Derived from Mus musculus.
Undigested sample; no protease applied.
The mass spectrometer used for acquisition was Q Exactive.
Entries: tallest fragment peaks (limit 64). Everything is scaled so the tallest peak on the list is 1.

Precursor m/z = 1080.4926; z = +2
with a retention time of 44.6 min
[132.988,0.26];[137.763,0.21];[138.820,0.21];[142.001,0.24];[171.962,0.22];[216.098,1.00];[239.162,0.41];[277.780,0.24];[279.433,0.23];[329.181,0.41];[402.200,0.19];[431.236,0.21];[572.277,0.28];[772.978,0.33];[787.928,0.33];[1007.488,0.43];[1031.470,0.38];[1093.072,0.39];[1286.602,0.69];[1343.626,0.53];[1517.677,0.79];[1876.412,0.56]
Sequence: SQLQDASSGPGTNEDLEQRQ
Certainty: probable
PTMs: none
Molecular formula: C85H138N28O38
Monoisotopic mass: 2158.9727 Da
Explained intensity: 50%
Backbone bonds with an ion: 8 of 19
Neutral mass: 2158.971 Da
Annotation: 216.098: b_2; 329.181: b_3; 431.236: y_3; 572.277: b_5; 1031.470: y_8; 1286.602: y_11; 1343.626: y_12; 1517.677: y_14